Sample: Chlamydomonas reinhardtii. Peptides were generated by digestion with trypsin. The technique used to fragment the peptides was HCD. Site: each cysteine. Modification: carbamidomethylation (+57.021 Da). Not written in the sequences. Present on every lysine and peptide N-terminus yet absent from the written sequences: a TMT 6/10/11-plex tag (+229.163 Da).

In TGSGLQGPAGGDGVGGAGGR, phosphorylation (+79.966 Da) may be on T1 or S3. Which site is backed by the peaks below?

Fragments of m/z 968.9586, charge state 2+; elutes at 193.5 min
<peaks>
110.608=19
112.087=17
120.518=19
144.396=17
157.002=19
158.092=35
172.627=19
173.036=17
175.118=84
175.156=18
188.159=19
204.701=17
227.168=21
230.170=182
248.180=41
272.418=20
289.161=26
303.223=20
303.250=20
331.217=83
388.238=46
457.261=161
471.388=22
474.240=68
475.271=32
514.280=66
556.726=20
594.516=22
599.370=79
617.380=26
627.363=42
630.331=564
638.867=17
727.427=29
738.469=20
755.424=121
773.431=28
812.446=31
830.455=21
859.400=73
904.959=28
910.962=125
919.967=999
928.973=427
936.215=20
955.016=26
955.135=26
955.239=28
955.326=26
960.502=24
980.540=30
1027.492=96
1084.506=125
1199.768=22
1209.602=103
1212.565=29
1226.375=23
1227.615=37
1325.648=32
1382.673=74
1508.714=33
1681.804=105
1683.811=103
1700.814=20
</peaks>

b(1) at 331.217 and b(2) at 388.238: consistent with S3, not with T1. Answer: S3 (TGS(ph)GLQGPAGGDGVGGAGGR).

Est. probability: 99%
Explained peaks: imm. R-NH3 (112.087), y(1)-NH3 (158.092), y(1) (175.118), intact tag (230.170), y(3) (289.161), a(1) (303.223), b(1) (331.217), b(2) (388.238), b(3)-H3PO4 (457.261), y(6) (474.240), b(4)-H3PO4 (514.280), b(5)-H3PO4 (627.363), y(8) (630.331), b(6)-H3PO4 (755.424), b(7)-H3PO4 (812.446), y(11) (859.400), prec-H3PO4++ (919.967), b(9)-H3PO4 (980.540), y(13) (1027.492), y(14) (1084.506), b(12)-H3PO4 (1209.602), y(15) (1212.565), y(16) (1325.648), y(17) (1382.673), y(19)-H3PO4 (1508.714)